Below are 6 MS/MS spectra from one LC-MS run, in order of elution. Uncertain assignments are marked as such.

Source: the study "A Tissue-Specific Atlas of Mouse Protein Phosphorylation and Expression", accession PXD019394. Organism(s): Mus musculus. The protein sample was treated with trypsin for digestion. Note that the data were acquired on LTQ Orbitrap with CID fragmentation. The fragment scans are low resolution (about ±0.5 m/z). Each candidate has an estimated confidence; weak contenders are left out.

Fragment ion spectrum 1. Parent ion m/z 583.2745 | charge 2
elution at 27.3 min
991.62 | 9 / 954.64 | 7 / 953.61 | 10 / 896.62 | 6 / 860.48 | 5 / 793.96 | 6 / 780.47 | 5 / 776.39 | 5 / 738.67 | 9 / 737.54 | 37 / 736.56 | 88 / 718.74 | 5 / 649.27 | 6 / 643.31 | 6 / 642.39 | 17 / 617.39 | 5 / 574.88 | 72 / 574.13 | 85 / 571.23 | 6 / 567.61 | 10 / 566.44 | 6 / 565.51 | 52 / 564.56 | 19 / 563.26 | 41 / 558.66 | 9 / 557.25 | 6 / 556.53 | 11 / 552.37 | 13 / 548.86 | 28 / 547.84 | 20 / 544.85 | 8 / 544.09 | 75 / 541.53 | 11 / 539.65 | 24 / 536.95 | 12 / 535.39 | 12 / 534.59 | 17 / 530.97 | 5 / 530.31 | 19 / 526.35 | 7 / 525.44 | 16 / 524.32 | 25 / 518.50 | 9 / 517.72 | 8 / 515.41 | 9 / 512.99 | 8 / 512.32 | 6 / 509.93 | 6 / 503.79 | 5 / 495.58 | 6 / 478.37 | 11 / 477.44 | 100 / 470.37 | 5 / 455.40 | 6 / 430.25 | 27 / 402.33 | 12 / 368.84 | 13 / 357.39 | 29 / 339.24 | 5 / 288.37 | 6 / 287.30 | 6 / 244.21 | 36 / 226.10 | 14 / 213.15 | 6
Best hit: PDGC[Carbamidomethyl]PDHVLR (99%)
Species: Mus musculus
Peptide ends: one end was not made by the enzyme
Ions assigned:
213.15  b2+
368.84  y6++
402.33  a4+
430.25  b4+
477.44  y8++
524.32  y4+
574.13  parent-H2O++
642.39  b6+
643.31  b6+ isotope
736.56  y6+
737.54  y6+ isotope
860.48  b8-H2O+
896.62  y7+
953.61  y8+
954.64  y8+ isotope
991.62  b9+

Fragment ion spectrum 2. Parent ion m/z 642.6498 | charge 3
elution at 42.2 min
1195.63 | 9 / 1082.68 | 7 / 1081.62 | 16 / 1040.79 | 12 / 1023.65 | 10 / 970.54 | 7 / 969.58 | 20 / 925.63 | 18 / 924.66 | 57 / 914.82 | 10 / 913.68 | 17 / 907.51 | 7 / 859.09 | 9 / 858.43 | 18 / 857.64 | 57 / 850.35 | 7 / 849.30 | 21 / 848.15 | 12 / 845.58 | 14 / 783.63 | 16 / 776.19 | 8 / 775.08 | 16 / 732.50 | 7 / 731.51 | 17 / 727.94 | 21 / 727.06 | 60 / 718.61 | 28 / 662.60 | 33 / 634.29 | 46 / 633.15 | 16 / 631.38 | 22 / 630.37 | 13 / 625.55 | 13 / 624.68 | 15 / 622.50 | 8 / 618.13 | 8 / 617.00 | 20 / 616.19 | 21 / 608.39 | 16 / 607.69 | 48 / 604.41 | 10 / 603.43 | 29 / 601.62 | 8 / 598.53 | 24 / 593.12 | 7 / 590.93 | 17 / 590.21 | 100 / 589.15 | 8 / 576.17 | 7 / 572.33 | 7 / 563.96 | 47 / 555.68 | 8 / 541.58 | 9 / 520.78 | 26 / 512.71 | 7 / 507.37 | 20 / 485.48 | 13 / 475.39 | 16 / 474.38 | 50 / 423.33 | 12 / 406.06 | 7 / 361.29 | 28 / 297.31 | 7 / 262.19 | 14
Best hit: IVYGHLDDPANQEIE[Carbamidomethyl]R (70%)
Ions assigned:
361.29  y2+
423.33  y6++
474.38  y3+
475.39  y3+ isotope
507.37  y8++
541.58  b10++
572.33  y14+++
598.53  b11++
603.43  y4+
604.41  y4+ isotope
622.50  y10++
662.60  b12++
727.06  b13++
731.51  y5+
732.50  y5+ isotope
783.63  b14++
845.58  y6+
857.64  y14++
913.68  b8+
914.82  b8+ isotope
1081.62  b10+
1082.68  b10+ isotope
1195.63  b11+

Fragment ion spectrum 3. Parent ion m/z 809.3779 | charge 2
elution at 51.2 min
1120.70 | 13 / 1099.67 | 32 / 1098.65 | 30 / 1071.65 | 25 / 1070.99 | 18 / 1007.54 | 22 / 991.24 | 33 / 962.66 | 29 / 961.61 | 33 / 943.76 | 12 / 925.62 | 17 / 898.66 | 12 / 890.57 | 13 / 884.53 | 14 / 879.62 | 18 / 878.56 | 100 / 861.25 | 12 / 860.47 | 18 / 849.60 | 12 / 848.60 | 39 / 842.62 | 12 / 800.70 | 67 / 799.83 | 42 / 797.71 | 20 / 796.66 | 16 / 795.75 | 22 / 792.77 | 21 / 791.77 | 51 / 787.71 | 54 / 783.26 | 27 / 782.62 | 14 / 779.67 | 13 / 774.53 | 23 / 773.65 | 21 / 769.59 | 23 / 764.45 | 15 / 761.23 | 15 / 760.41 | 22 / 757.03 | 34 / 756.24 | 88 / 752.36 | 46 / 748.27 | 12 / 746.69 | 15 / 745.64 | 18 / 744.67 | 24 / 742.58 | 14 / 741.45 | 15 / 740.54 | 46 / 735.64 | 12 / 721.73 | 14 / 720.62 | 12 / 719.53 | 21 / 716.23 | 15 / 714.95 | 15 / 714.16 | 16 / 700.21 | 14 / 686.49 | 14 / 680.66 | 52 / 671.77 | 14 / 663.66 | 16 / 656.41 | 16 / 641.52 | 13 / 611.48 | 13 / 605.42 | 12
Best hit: WANFHLENSGWQK at M+1 (70%) or WANFHLEN[Deamidated]SGWQK (10%)
Species: Mus musculus
Ions assigned under the best match:
605.42  y5+
656.41  b5+
680.66  y11++
719.53  y6+
720.62  y6+ isotope
769.59  b6+
799.83  parent-H2O++
848.60  y7+
849.60  y7+ isotope
898.66  b7+
961.61  y8+
1098.65  y9+
1099.67  b9+

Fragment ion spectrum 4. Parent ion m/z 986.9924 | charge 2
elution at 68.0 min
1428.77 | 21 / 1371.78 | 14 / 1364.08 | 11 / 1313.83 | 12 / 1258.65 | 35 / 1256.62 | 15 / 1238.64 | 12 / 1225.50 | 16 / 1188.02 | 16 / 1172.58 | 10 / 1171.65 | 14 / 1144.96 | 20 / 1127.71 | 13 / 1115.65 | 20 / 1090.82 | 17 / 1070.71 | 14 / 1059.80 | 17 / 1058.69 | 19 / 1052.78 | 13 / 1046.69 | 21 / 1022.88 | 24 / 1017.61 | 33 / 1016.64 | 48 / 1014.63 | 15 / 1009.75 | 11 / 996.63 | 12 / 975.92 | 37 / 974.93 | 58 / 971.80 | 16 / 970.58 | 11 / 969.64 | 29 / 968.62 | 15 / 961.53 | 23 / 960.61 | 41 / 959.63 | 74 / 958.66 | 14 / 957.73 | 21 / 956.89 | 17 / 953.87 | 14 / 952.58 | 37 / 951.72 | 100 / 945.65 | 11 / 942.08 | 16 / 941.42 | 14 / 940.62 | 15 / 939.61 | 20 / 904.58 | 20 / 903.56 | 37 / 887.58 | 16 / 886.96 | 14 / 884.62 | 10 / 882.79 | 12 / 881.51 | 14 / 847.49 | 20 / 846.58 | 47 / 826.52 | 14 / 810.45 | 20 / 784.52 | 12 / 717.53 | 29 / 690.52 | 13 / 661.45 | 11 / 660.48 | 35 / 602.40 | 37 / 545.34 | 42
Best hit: ISVGSDAD[Carbamidomethyl]LVIWDPDSVK (15%) or ISVGSDADLVIWD[Carbamidomethyl]PDSVK (10%) or ISVGSD[Carbamidomethyl]ADLVIWDPDSVK (10%) or ISVGSDADLVIWDPD[Carbamidomethyl]SVK (5%)
Ions assigned under the best match:
545.34  y5+
602.40  a7+
660.48  y6+
661.45  y6+ isotope
784.52  b8-H2O+
846.58  y7+
847.49  y7+ isotope
959.63  y8+
960.61  y8+ isotope
996.63  b10-H2O+
1014.63  b10+
1058.69  y9+
1127.71  b11+
1171.65  y10+
1172.58  y10+ isotope
1313.83  b12+
1428.77  b13+

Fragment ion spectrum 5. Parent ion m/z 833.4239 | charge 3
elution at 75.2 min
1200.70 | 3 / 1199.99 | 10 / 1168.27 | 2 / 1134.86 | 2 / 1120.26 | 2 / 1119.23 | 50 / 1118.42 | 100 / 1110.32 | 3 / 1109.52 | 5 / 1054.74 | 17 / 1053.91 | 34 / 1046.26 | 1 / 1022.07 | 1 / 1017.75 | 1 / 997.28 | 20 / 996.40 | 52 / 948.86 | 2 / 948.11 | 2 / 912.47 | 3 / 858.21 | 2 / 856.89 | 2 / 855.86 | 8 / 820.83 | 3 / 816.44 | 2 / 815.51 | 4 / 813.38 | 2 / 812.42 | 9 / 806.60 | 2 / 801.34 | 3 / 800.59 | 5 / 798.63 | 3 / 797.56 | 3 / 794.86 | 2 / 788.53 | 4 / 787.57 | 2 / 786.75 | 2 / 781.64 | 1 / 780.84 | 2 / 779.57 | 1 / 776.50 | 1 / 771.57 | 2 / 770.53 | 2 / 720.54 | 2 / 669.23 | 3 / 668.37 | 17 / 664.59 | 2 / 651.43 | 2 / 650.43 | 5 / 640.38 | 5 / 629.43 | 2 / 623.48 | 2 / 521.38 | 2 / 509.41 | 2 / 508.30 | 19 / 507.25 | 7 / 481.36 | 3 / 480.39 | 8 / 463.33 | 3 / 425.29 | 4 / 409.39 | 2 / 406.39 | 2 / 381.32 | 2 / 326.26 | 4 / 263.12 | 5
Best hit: VYEDPALSAIFLHN[Deamidated]NYNYILK (45%) or VYEDPALSAIFLHNN[Deamidated]YNYILK (40%) or VYEDPALSAIFLHNNYN[Deamidated]YILK (5%)
Ions assigned under the best match:
263.12  b2+
507.25  b4+
650.43  y5+
651.43  y5+ isotope
788.53  b7+
800.59  y20+++
812.42  y13++
912.47  y15++
948.11  y16++
996.40  y17++
1053.91  y18++
1118.42  y19++
1199.99  y20++

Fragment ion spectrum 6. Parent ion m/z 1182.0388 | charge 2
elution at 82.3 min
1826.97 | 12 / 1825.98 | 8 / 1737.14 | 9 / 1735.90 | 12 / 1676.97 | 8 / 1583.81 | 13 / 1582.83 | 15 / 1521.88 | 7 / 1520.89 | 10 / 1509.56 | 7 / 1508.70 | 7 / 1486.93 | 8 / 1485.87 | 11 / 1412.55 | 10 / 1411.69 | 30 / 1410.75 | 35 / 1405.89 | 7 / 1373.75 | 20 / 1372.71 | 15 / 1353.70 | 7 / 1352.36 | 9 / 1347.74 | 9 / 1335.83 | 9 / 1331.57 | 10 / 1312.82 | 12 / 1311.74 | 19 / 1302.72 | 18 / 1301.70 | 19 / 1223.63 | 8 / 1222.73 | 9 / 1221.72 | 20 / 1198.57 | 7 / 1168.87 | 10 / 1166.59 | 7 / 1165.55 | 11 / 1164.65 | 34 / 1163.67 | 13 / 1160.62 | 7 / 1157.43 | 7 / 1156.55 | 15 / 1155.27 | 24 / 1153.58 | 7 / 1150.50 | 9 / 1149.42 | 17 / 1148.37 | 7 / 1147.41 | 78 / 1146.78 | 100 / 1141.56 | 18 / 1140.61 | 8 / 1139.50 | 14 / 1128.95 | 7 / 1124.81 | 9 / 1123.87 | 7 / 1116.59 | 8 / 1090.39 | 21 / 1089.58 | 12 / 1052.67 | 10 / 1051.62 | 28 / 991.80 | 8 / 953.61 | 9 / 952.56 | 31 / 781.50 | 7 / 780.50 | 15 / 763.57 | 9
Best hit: GYC[Carbamidomethyl]FVSYLAHLVGDQDQFDK at M+1 (90%)
Species: Mus musculus
Ions assigned:
780.50  y6+
781.50  y6+ isotope
952.56  y8+
953.61  y8+ isotope
991.80  y17++
1051.62  y9+
1052.67  y9+ isotope
1164.65  y10+
1165.55  y10+ isotope
1198.57  b10+
1301.70  y11+
1302.72  y11+ isotope
1311.74  b11+
1312.82  b11+ isotope
1372.71  y12+
1410.75  b12+
1411.69  b12+ isotope
1485.87  y13+
1486.93  y13+ isotope
1582.83  b14+
1583.81  b14+ isotope
1735.90  y15+
1825.98  b16+